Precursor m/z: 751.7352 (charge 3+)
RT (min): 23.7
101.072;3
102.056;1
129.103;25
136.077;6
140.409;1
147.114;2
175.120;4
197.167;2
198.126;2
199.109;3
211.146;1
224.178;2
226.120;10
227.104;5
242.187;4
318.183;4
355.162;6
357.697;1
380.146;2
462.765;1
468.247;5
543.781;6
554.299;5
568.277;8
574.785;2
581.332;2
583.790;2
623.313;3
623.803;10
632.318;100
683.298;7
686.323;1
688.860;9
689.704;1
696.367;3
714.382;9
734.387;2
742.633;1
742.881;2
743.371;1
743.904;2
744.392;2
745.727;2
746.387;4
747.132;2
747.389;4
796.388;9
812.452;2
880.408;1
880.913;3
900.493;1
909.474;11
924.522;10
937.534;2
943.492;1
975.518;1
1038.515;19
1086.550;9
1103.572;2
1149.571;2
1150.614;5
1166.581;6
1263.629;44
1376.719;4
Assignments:
y1 147.114
y6 714.382
y6++ 357.697
y8 924.522
y8++ 462.765
y10 1150.614
b7 812.452
b8 975.518
b9 1103.572
y1-H2O 129.103
y6-H2O 696.367
b2-NH3 211.146
b9-NH3 1086.550
b9-NH3++ 543.781
p-H2O+++ 745.727
imm(Q) 101.072
imm(E) 102.056
imm(Y) 136.077
Top hit: VKDIIENYQPEPLPQDVQK
Confidence in the match: 90%
Modifications: none | Chemical formula: C101H161N25O33 | Share of listed intensity explained: 22% | Bond coverage: 6 of 18 | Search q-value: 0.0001 | Species: Acididesulfobacillus acetoxydans | Observed mass: 2252.184 Da

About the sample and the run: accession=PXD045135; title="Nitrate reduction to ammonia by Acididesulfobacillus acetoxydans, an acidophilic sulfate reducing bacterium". The specimen is from Acididesulfobacillus acetoxydans. Sample conditions: strain: DSM 29876; material: cells; medium: anoxic basal medium with glycerol and yeast extract; time: mid-exponential phase; treatment: sulfate as electron acceptor (20 mM sulfate). The enzyme used for digestion was trypsin. These are HCD spectra acquired on Orbitrap Exploris 480.